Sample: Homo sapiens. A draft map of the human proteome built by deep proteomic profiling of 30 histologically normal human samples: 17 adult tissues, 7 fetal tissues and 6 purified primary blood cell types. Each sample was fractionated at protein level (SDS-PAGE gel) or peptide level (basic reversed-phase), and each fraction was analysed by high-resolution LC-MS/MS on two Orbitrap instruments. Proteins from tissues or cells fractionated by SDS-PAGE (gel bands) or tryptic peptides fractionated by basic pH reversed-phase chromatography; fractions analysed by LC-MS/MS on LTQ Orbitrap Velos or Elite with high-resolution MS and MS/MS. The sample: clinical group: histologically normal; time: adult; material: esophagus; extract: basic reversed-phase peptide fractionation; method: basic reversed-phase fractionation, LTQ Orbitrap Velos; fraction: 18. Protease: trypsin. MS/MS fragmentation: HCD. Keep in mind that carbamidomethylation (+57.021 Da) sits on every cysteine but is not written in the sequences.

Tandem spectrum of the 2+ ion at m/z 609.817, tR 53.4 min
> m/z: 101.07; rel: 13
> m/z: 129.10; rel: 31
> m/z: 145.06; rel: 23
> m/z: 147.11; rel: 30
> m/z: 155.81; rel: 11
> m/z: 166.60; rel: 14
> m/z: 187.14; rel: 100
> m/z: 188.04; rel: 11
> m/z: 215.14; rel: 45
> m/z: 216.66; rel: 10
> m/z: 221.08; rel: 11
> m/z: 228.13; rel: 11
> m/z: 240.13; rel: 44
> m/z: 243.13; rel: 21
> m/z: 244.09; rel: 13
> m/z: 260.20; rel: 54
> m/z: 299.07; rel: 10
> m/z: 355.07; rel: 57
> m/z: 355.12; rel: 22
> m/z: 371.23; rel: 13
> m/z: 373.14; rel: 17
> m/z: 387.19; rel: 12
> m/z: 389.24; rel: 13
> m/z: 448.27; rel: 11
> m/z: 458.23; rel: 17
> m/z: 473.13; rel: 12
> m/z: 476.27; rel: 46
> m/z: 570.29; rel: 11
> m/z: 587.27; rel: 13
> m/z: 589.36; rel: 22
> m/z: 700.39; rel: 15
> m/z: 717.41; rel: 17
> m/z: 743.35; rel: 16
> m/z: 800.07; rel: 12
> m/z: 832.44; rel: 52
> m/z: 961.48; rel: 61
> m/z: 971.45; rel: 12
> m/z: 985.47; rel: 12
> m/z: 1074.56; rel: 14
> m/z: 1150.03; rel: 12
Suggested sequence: (carb)-TLEDQLSELK
Estimated probability: 50%
Alternative assignments: (carb)-TLEDQLSEIK - 50%
Mass alone cannot separate the I and L versions.
Ions assigned (first sequence):
101.07  imm. Q
129.10  y1-H2O
145.06  b1
147.11  y1
215.14  internal-LE-CO
240.13  b2-H2O
243.13  internal-LE
244.09  internal-DQ
260.20  y2
355.12  internal-EDQ-H2O
371.23  y3-H2O
373.14  internal-EDQ
387.19  b3
389.24  y3
458.23  internal-QLSE
476.27  y4
589.36  y5
700.39  y6-NH3
717.41  y6
743.35  b6
832.44  y7
961.48  y8
1074.56  y9